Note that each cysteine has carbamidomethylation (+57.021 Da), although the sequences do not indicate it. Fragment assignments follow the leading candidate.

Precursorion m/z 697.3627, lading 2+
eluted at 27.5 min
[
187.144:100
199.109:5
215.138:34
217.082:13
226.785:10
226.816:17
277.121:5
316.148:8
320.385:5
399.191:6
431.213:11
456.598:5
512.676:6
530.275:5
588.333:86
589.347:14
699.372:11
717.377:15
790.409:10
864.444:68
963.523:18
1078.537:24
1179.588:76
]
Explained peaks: a2 187.14 | b2 215.14 | internal TD 217.08 | internal TDV 316.15 | b4 431.21 | y6 588.33 | y7-H2O 699.37 | y7 717.38 | y8 864.44 | y10 1078.54 | y11 1179.59
Plausible peptides:
- TITDVFEPGSTVK, probability 99%
Modified residues: none | Formula: C62H100N14O22 | Mass error: -2.0 ppm | Explained intensity: 81% | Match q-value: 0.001 | Neutral mass: 1392.711 Da | Order taken from the database: T1-I2, P8-K13

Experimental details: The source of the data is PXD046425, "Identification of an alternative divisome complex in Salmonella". The sample analysed here came from Salmonella enterica subsp. enterica serovar Typhimurium str. SL1344. The peptides come from proteins digested with trypsin. Analysis was carried out on Orbitrap Exploris 240.